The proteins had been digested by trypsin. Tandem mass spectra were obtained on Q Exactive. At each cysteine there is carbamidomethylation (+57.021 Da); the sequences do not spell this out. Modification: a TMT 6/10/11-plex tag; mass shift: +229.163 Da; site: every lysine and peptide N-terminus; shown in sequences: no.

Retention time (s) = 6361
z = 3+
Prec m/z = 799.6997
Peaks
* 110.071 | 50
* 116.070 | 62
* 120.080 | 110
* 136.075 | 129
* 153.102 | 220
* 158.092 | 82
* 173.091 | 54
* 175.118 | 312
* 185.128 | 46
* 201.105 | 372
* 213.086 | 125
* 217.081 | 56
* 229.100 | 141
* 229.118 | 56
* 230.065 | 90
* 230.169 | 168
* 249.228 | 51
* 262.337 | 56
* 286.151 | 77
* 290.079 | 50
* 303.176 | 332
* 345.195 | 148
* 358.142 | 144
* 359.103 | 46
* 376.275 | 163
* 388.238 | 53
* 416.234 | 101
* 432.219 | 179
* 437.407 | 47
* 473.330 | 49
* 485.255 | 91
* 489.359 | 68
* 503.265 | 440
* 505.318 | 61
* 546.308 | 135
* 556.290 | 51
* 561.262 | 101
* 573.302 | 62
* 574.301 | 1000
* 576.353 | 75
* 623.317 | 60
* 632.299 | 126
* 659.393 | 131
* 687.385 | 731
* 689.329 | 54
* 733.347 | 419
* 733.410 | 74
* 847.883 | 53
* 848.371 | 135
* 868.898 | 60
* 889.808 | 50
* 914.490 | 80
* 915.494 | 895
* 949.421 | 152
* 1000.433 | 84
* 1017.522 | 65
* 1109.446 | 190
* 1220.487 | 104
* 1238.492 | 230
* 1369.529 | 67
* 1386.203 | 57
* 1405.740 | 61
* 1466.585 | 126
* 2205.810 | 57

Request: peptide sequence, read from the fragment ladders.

In neutral form, the 3+ precursor at m/z 799.6997 has a mass of 2396.077 Da.

y series read C-terminus first; origin at water plus a proton (19.018):
y1 175.118: +156.100 = R
y2 303.176: +128.058 = Q
y3 432.219: +129.043 = E
y4 561.262: +129.043 = E
y5 632.299: +71.037 = A
y6 733.347: +101.048 = T
y7 848.371: +115.024 = D
y8 949.421: +101.050 = T
y9 1109.446: +160.025 = C(+57.02)
y10 1238.492: +129.046 = E
MH+ exceeds the last y ion by 1158.59, corresponding to an open gap

In the b series, reading runs from the N-terminus and begins at a proton (1.007):
b1 345.195: +344.188 = D with the terminal +229.16
b2 416.234: +71.039 = A
b3 503.265: +87.031 = S
b4 574.301: +71.036 = A
b5 687.385: +113.084 = L/I
b7 915.494: +228.109 = a gap (could be D + L/I, or E + V, or M + P, in either order)

b 915.494 plus y 1238.492 differs from the neutral mass plus two protons by 244.11 = a gap (could be F + P, or L/I + M, or M(+15.99) + P, in either order)

The steps fix DASAL[gap 228.109][gap 244.11]ECTDTAEEQR, where a mass stands for residues that they leave open. Mass does not tell L from I, so L stands for either.

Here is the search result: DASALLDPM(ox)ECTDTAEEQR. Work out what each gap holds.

Gap 228.109 -> LD (228.111)
Gap 244.11 -> PM(ox) (244.088)
Whole peptide: calculated 2396.067 Da, measured 2396.077.

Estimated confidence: very strong, 99%
Explained peaks: b4 at 574.301 | b7 at 915.494 | b5 at 687.385 | b3 at 503.265 | y6 at 733.347 | y2 at 303.176 | y1 at 175.118 | y10 at 1238.492 | y9 at 1109.446 | y3 at 432.219 | tag ion at 230.169 | y8 at 949.421 | b1 at 345.195 | a4 at 546.308 | y7 at 848.371 | a5 at 659.393 | y5 at 632.299 | internal DP at 213.086 | y10-H2O at 1220.487 | y4 at 561.262 | b2 at 416.234 | b3-H2O at 485.255 | y1-NH3 at 158.092 | y2-NH3 at 286.151 | internal TD at 217.081 | internal LD at 229.118 | internal TA at 173.091 | a2 at 388.238 | b4-H2O at 556.290 | internal EC at 290.079 | internal AL at 185.128